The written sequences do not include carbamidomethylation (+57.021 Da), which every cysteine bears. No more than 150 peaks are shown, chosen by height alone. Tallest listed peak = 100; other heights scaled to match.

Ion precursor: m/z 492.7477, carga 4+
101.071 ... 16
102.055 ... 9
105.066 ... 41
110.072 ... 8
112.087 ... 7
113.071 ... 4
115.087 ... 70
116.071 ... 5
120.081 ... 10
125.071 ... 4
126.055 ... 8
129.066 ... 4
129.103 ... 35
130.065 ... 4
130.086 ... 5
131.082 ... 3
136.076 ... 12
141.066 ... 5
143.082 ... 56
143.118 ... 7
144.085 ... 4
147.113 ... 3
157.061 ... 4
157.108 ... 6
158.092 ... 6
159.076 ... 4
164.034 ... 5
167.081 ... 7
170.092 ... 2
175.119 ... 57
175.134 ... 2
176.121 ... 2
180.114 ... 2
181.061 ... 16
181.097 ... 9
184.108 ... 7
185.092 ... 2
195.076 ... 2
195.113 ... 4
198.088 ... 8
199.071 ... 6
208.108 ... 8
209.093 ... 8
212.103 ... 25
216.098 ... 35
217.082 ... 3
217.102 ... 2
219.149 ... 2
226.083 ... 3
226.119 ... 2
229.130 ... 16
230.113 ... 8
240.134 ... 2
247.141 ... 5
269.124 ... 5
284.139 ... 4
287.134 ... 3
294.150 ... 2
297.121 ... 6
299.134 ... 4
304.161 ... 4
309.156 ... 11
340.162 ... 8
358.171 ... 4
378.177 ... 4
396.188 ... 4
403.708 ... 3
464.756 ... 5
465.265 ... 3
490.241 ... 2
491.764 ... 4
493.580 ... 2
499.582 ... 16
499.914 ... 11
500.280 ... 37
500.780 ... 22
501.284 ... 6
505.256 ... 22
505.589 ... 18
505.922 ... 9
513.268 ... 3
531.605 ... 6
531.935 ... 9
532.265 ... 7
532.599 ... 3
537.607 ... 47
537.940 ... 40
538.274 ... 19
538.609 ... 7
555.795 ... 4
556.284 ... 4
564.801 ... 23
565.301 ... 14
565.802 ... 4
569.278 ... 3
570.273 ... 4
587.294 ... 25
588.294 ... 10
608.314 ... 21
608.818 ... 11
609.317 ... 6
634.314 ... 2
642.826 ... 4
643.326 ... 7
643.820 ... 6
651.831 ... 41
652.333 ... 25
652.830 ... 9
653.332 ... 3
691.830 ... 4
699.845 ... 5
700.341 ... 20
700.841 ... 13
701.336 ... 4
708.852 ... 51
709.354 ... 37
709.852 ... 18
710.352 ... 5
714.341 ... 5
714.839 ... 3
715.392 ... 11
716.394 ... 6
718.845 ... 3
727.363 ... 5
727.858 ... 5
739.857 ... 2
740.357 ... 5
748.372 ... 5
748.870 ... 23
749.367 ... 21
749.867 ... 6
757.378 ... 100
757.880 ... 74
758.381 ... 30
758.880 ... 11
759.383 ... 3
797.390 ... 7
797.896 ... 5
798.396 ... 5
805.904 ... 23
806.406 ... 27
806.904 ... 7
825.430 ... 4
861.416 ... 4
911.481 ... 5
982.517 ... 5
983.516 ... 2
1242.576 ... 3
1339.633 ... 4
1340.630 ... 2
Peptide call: AASQPPNSSEAGRKPWER (secure, 99%)
Molecular formula: C83H130N28O28; Monoisotopic mass: 1966.9609 Da; Precursor mass error: +0.4 ppm; Explained intensity: 78%; Protein's organism: Homo sapiens
Annotated peaks: 175.119 [y1]; 304.161 [y2]; 490.241 [y3]; 587.294 [y4]; 294.150 [y4++]; 715.392 [y5]; 464.756 [y7++]; 500.280 [y8++]; 564.801 [y9++]; 608.314 [y10++]; 651.831 [y11++]; 708.852 [y12++]; 757.378 [y13++]; 505.256 [y13+++]; 805.904 [y14++]; 537.607 [y14+++]; 143.082 [b2]; 230.113 [b3]; 358.171 [b4]; 157.108 [y1-H2O]; 158.092 [y1-NH3]; 287.134 [y2-NH3]; 569.278 [y4-H2O]; 570.273 [y4-NH3]; 911.481 [y7-NH3]; 982.517 [y8-NH3]; 555.795 [y9-H2O++]; 556.284 [y9-NH3++]; 642.826 [y11-H2O++]; 643.326 [y11-NH3++]; 699.845 [y12-H2O++]; 700.341 [y12-NH3++]; 748.372 [y13-H2O++]; 748.870 [y13-NH3++]; 797.390 [y14-NH3++]; 861.416 [y15-NH3++]; 125.071 [b2-H2O]; 212.103 [b3-H2O]; 340.162 [b4-H2O]; 115.087 [a2]; 129.066 [AG internal]; 131.082 [AS-CO internal]; 141.066 [AS-H2O internal]; 159.076 [AS internal]; 195.113 [PP internal]; 198.088 [SQ-H2O internal]; 199.071 [SE-H2O internal]; 216.098 [SQ internal]; 217.082 [SE internal]; 226.119 [QP internal]; 284.139 [PW internal]; 299.134 [PNS internal]; 309.156 [PPN internal]; 396.188 [PPNS internal]; 101.071 [Q immonium]; 102.055 [E immonium]; 112.087 [R-NH3 immonium]; 144.085 [b2 13C]; 176.121 [y1 13C]; 217.102 [SQ internal 13C]; 500.780 [y8++ 13C]; 501.284 [y8++ 13C2]; 505.589 [y13+++ 13C]; 505.922 [y13+++ 13C2]; 537.940 [y14+++ 13C]; 538.274 [y14+++ 13C2]; 538.609 [y14+++ 13C3]; 565.301 [y9++ 13C]; 565.802 [y9++ 13C2]; 588.294 [y4 13C]; 608.818 [y10++ 13C]; 609.317 [y10++ 13C2]; 652.333 [y11++ 13C]; 652.830 [y11++ 13C2]; 653.332 [y11++ 13C3]; 700.841 [y12-NH3++ 13C]; 701.336 [y12-NH3++ 13C2]; 709.354 [y12++ 13C]; 709.852 [y12++ 13C2]; 710.352 [y12++ 13C3]; 716.394 [y5 13C]; 749.367 [y13-NH3++ 13C]; 749.867 [y13-NH3++ 13C2]; 757.880 [y13++ 13C]; 758.381 [y13++ 13C2]; 758.880 [y13++ 13C3]; 797.896 [y14-NH3++ 13C]; 798.396 [y14-NH3++ 13C2]; 806.406 [y14++ 13C]; 806.904 [y14++ 13C2]; 983.516 [y8-NH3 13C]

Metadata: The specimen is from Homo sapiens. Experimental condition: material: peripheral blood mononuclear cells; treatment: inflammatory stimulation; extract: nuclear proteins; method: Q Exactive LC-MS/MS. Digested with trypsin. Dissociation method: HCD.